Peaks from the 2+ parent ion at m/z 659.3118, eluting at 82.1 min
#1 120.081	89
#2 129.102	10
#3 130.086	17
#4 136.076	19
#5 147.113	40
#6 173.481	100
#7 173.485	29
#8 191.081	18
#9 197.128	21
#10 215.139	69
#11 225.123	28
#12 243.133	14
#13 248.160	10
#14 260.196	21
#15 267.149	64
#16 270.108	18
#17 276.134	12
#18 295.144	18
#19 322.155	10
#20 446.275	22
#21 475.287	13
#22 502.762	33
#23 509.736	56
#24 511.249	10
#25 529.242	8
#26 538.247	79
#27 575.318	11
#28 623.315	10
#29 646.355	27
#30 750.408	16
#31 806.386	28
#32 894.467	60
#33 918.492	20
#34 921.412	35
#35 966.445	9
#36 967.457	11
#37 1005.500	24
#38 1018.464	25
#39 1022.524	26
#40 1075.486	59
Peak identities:
129.102	y1-H2O
130.086	y1-NH3
147.113	y1
215.139	a2
225.123	b2-H2O
243.133	b2
260.196	y2
270.108	int. GPD
446.275	y3
509.736	y8^2
529.242	y9-H2O^2
538.247	y9^2
575.318	y4
646.355	y5
806.386	y6
921.412	y7
1018.464	y8
1075.486	y9
Ranked matches:
1) ELGPDC[Carbamidomethyl]AEWLK (0.99)
Molecular formula: C58H88N14O19S; Error: +1.5 ppm; Organism: Chlamydomonas reinhardtii; Residues whose order the peaks leave open: E1-L2
Another precursor seems to contribute: FFQGSFQNLTK, 2+, precursor 658.84. Ions: y2 248.160, b2 295.144, y4 475.287, y6 750.408, y8 894.467, y9 1022.524

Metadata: Source organism: Chlamydomonas reinhardtii. Sample conditions: material: soluble secretome of mating gametes; extract: SDS-PAGE gel slice, tryptic digest. The digestion used trypsin. Run on Orbitrap Fusion, fragmented with HCD.